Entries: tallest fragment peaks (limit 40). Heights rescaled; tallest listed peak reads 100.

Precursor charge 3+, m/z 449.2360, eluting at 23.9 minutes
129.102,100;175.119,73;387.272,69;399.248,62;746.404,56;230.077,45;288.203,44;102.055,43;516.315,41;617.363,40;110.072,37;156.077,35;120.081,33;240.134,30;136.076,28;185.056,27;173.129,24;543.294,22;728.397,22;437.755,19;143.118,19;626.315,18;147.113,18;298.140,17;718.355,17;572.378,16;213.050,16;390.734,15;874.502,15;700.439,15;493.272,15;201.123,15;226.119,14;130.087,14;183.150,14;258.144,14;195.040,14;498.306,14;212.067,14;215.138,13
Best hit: DNLEKETEVLR
Est. probability: 0.99
Monoisotopic mass: 1344.6885 Da; Intensity explained: 49%; Backbone bonds with an ion: 8 of 10; Neutral mass: 1344.686 Da
Ions assigned:
y1: 175.119
y3: 387.272
y6: 746.404
b2: 230.077
y2: 288.203
immonium E: 102.055
y4: 516.315
y5: 617.363
EK-H2O internal: 240.134
y6-H2O: 728.397
y7 2+: 437.755
b2-NH3: 213.050
y7: 874.502
y8-H2O 2+: 493.272
EK internal: 258.144
y4-H2O: 498.306
b2-H2O: 212.067

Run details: The sample derives from Ursus arctos arctos. Sample conditions: material: blood plasma (EDTA); extract: 50K MWCO filter permeate. Digested with trypsin. Which instrument and fragmentation? Q Exactive HF and HCD.